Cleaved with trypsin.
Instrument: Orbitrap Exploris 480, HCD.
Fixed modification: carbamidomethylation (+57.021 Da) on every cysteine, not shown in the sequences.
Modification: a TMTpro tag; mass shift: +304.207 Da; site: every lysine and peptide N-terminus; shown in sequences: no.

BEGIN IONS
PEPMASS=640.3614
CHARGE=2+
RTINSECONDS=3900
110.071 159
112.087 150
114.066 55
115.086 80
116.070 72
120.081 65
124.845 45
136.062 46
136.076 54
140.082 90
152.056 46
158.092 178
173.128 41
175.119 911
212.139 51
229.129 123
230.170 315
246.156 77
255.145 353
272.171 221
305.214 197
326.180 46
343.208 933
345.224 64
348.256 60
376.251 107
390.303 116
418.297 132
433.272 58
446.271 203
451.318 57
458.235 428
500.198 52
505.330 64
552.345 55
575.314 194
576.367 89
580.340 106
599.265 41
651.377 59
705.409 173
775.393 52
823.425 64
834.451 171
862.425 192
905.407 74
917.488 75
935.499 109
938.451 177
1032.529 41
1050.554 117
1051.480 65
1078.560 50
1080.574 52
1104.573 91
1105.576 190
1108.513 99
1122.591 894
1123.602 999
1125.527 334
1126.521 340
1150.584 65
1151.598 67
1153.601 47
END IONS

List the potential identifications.
ISAEETVAR
Posterior probability: 99%

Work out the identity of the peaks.
* 112.087 = imm. R-NH3
* 158.092 = y1-NH3
* 175.119 = y1
* 229.129 = y2-NH3
* 246.156 = y2
* 305.214 = cleaved tag
* 345.224 = y3
* 390.303 = a1
* 418.297 = b1
* 446.271 = y4
* 505.330 = b2
* 575.314 = y5
* 576.367 = b3
* 705.409 = b4
* 775.393 = y7
* 834.451 = b5
* 862.425 = y8
* 917.488 = b6-H2O
* 935.499 = b6